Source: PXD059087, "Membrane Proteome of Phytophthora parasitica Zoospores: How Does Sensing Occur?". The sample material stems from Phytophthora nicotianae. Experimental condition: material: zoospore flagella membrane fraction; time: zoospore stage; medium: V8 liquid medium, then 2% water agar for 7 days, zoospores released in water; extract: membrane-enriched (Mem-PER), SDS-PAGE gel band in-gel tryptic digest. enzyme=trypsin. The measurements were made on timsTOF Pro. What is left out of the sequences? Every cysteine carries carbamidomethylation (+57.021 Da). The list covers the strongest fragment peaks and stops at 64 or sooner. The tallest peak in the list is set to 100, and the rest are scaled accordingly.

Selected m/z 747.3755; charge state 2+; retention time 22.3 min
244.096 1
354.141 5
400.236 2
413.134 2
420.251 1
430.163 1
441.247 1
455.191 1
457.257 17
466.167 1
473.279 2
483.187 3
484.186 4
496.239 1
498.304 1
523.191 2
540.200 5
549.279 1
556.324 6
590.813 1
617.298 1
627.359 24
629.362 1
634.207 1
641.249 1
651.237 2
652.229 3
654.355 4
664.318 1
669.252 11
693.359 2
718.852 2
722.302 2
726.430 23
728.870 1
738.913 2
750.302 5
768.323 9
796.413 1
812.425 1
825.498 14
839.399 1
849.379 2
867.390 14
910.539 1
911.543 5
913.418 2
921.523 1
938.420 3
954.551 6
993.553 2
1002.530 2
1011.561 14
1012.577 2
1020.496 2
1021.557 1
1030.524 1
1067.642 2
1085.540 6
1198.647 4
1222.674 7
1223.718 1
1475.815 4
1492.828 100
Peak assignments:
627.359,y(7)
726.430,y(8)
457.257,y(5)
825.498,y(9)
1011.561,y(11)
867.390,b(8)
669.252,b(6)
768.323,b(7)
954.551,y(10)
556.324,y(6)
540.200,b(5)
354.141,b(3)
750.302,b(7)-H2O
652.229,b(6)-NH3
483.187,b(4)
938.420,b(9)
400.236,y(4)
849.379,b(8)-H2O
651.237,b(6)-H2O
993.553,y(11)-H2O
523.191,b(5)-NH3
455.191,a(4)
466.167,b(4)-NH3
430.163,internal NEGE
244.096,internal NE
839.399,a(8)
Putative peptide: [Gln->pyro-Glu]-QQNEGEVVAVGPGAR
Reliability: confident
PTMs: cyclisation to pyroglutamate on the N-terminus
Calculated mass: 1492.7270 Da
Mass error: +6.3 ppm